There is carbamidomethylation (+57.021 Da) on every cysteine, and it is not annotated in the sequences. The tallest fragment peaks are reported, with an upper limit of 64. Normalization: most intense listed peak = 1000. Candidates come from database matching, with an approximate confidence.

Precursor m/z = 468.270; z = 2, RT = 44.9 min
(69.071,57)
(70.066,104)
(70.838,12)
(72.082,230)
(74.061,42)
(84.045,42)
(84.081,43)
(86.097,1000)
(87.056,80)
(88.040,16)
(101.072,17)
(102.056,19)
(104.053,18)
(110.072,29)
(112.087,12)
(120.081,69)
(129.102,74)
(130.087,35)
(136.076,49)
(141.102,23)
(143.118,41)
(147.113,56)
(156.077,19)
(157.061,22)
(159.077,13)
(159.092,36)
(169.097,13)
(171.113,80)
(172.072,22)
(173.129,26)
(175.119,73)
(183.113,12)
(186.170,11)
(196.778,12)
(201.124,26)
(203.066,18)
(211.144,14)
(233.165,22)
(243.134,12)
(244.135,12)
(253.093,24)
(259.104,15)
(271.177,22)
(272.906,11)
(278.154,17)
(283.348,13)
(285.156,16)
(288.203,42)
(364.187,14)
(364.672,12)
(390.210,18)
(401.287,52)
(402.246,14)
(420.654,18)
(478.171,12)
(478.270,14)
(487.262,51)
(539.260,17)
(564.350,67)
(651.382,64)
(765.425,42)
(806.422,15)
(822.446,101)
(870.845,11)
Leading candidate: IGNSYIIR
Match confidence: firm
Modified residues: none; Matched intensity: 56%; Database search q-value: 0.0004; Neutral mass: 934.525 Da
What each peak is: {"86.097": "imm(L/I)", "87.056": "imm(N)", "112.087": "imm(R-NH3)", "136.076": "imm(Y)", "143.118": "a2", "171.113": "b2", "172.072": "internal GN", "175.119": "y1", "259.104": "internal GNS", "271.177": "y2-NH3", "285.156": "b3", "288.203": "y2", "364.187": "internal SYI", "401.287": "y3", "564.350": "y4", "651.382": "y5", "765.425": "y6", "822.446": "y7"}

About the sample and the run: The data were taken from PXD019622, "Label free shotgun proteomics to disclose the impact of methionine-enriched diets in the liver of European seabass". The sample was obtained from Dicentrarchus labrax. Proteins were cut into peptides with trypsin. Instrument | Q Exactive.